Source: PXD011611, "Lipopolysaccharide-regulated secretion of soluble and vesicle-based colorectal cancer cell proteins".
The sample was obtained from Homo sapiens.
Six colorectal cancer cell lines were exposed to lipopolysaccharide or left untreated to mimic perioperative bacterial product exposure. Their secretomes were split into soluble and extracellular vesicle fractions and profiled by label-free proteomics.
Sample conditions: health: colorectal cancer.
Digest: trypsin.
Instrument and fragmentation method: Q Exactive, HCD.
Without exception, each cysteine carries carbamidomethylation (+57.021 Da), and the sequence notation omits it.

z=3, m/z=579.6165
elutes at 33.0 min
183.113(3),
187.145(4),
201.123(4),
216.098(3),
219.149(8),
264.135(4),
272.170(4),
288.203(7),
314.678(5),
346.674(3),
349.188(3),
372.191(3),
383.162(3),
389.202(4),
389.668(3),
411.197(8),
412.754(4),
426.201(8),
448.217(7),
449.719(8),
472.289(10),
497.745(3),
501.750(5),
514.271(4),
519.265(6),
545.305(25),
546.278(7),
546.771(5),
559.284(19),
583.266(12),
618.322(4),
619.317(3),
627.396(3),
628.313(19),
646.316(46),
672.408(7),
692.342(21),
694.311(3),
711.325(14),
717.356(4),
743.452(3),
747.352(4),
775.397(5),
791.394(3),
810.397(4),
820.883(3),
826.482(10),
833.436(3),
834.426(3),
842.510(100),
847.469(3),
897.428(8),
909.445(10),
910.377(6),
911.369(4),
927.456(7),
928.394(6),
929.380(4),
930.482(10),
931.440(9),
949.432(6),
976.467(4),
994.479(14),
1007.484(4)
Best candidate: RISSDSPPSVQFM(ox)NR - 0.99
Molecular formula: C72H117N23O25S
Calculated monoisotopic mass: 1735.8312 Da
Precursor mass error: -2.0 ppm
Intensity explained: 35%
Cleavages seen: 7 of 14
Protein match: C-X-C motif chemokine 16 (CXCL16, Q9H2A7)
Residues: 43-57
Protein's organism: Homo sapiens
Assigned peaks: 646.316: b6, 559.284: b5, 628.313: b6-H2O, 994.479: y8, 711.325: y5, 583.266: y4, 930.482: y8-CH4SO, 909.445: b9-H2O, 897.428: y7, 546.278: y9²⁺, 927.456: b9, 519.265: y4-CH4SO, 810.397: y6, 514.271: y9-CH4SO²⁺, 976.467: y8-H2O, 618.322: a6, 372.191: b7²⁺, 497.745: y8²⁺